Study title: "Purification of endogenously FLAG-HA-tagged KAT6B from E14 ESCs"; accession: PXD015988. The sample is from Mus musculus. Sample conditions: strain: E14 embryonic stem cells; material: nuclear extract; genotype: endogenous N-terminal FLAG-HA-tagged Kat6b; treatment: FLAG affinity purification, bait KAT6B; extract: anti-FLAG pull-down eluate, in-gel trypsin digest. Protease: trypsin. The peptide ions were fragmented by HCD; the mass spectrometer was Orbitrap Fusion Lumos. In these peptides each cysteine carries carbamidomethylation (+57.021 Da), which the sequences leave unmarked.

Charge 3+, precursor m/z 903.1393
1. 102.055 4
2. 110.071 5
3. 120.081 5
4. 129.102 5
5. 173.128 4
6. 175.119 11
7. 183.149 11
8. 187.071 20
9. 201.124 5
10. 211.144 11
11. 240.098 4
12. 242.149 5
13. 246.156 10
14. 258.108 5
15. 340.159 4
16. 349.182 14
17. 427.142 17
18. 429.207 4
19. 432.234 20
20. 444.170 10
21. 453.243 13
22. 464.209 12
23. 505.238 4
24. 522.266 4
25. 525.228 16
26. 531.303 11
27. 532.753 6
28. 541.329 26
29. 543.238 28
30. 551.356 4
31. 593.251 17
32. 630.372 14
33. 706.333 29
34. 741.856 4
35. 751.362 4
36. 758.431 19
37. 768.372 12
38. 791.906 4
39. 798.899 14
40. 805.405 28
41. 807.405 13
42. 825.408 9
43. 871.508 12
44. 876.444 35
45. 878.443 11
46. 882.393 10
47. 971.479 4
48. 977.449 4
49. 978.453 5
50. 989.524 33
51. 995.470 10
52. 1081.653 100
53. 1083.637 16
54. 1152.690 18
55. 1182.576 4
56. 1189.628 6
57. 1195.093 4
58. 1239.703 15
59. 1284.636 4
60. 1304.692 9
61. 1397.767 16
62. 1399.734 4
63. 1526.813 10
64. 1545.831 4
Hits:
#1 QEGEVPGANLSVEGTSAPLLQVVWAR (prob. 99%)
Molecular formula: C119H191N33O39; Monoisotopic mass: 2706.3977 Da; Bonds covered: 17 of 25; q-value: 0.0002; Neutral mass: 2706.396 Da; Residues the ladder does not order: Q1-E2, G3-E4, P6-N9, S11-V12, G14-T15, P18-L19
Explained peaks:
1. 102.055 4 = imm(E)
2. 110.071 5 = unassigned
3. 120.081 5 = unassigned
4. 129.102 5 = unassigned
5. 173.128 4 = LS-CO internal
6. 175.119 11 = y1
7. 183.149 11 = PL-CO internal
8. 187.071 20 = EG internal
9. 201.124 5 = LS internal
10. 211.144 11 = PL internal
11. 240.098 4 = b2-H2O
12. 242.149 5 = LQ internal
13. 246.156 10 = y2
14. 258.108 5 = b2
15. 340.159 4 = PGAN internal
16. 349.182 14 = unassigned
17. 427.142 17 = b4-NH3
18. 429.207 4 = unassigned
19. 432.234 20 = y3
20. 444.170 10 = b4
21. 453.243 13 = PGANL internal
22. 464.209 12 = unassigned
23. 505.238 4 = unassigned
24. 522.266 4 = unassigned
25. 525.228 16 = b5-H2O
26. 531.303 11 = y4
27. 532.753 6 = unassigned
28. 541.329 26 = y9++
29. 543.238 28 = b5
30. 551.356 4 = PLLQV internal
31. 593.251 17 = unassigned
32. 630.372 14 = y5
33. 706.333 29 = unassigned
34. 741.856 4 = unassigned
35. 751.362 4 = unassigned
36. 758.431 19 = y6
37. 768.372 12 = unassigned
38. 791.906 4 = unassigned
39. 798.899 14 = unassigned
40. 805.405 28 = unassigned
41. 807.405 13 = unassigned
42. 825.408 9 = unassigned
43. 871.508 12 = y7
44. 876.444 35 = unassigned
45. 878.443 11 = unassigned
46. 882.393 10 = b9
47. 971.479 4 = unassigned
48. 977.449 4 = unassigned
49. 978.453 5 = b10-NH3
50. 989.524 33 = unassigned
51. 995.470 10 = b10
52. 1081.653 100 = y9
53. 1083.637 16 = unassigned
54. 1152.690 18 = y10
55. 1182.576 4 = unassigned
56. 1189.628 6 = unassigned
57. 1195.093 4 = unassigned
58. 1239.703 15 = y11
59. 1284.636 4 = unassigned
60. 1304.692 9 = unassigned
61. 1397.767 16 = y13
62. 1399.734 4 = unassigned
63. 1526.813 10 = y14
64. 1545.831 4 = unassigned